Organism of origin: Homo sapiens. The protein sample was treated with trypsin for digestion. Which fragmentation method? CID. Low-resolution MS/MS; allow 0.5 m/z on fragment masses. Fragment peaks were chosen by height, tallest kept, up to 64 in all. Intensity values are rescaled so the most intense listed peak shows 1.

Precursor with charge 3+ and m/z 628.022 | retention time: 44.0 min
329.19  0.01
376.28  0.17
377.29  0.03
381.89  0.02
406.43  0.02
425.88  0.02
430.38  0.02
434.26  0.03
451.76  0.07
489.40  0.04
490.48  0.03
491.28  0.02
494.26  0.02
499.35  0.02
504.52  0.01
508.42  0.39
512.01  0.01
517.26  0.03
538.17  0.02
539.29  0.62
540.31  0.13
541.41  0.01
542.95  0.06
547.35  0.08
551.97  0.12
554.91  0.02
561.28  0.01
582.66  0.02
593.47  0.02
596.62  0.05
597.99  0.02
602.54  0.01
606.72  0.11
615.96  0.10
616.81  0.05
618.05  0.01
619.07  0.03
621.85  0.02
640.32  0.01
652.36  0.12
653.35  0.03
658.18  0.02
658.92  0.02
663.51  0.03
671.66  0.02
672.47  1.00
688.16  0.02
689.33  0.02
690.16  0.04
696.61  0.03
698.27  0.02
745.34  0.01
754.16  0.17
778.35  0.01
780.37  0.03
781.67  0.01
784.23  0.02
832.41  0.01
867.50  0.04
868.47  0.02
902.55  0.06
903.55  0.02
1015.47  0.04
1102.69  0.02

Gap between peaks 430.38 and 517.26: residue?
Taking the difference yields 86.88, in agreement with serine (S), residue mass 87.03.

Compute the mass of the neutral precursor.
Result 1881.044 Da; calc: (m/z − 1.00728) × 3.

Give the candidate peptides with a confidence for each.
[TMT6plex]-SISPC[Carbamidomethyl]QISQIYK[TMT6plex]
Match confidence: 99%
Could also be: none close

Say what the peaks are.
672.47: b10^2, 539.29: y2, 508.42: b7^2, 754.16: b11^2, 376.28: y1, 540.31: y2 13C, 652.36: y3, 551.97: b8^2, 606.72: b9-18^2, 615.96: b9^2, 451.76: b6^2, 902.55: b6, 867.50: y5, 1015.47: b7, 434.26: y5^2, 780.37: y4, 653.35: y3 13C, 517.26: b3, 377.29: y1 13C, 868.47: y5 13C, 430.38: b2, 903.55: b6 13C

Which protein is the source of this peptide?
Alpha-globin transcription factor CP2 (TFCP2, Q12800), residues 449 to 460.